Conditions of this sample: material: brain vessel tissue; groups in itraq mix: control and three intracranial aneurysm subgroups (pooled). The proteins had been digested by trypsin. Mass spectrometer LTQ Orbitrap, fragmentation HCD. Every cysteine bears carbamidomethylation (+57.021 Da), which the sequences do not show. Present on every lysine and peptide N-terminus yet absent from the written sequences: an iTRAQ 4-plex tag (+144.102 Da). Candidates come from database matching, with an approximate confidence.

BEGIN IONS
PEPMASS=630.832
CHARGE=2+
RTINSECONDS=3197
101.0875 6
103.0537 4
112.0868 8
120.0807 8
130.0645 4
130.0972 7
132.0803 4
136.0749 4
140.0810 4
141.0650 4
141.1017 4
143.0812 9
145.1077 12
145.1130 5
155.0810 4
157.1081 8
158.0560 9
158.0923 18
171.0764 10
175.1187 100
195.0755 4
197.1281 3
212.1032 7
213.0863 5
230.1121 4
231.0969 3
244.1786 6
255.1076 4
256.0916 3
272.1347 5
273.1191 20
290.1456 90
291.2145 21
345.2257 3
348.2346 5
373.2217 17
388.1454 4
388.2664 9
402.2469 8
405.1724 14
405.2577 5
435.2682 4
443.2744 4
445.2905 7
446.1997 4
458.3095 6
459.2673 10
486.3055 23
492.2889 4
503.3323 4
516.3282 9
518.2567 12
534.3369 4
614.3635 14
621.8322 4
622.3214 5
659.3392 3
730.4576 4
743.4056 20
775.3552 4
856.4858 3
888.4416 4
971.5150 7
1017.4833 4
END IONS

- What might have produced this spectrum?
  1) VELQELN(+0.98)DR (0.99)

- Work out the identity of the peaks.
  112.0868 imm. R-NH3
145.1077 whole tag
157.1081 y1-H2O
158.0923 y1-NH3
175.1187 y1
244.1786 b1
272.1347 y2-H2O
273.1191 y2-NH3
290.1456 y2
345.2257 a2
373.2217 b2
388.1454 y3-NH3
405.1724 y3
458.3095 a3
486.3055 b3
518.2567 y4
614.3635 b4
622.3214 precursor-NH3²⁺
743.4056 b5
775.3552 y6
856.4858 b6
888.4416 y7
971.5150 b7
1017.4833 y8

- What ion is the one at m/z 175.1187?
  The ion at m/z 175.1187 is y1, corresponding to the last residue (R), charge 1+.

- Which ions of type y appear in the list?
  y1, y2, y3, y4, y6, y7 and y8.

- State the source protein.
  Vimentin (VIM, P08670), residues 105 to 113; it is shared, with other genes numbering 1.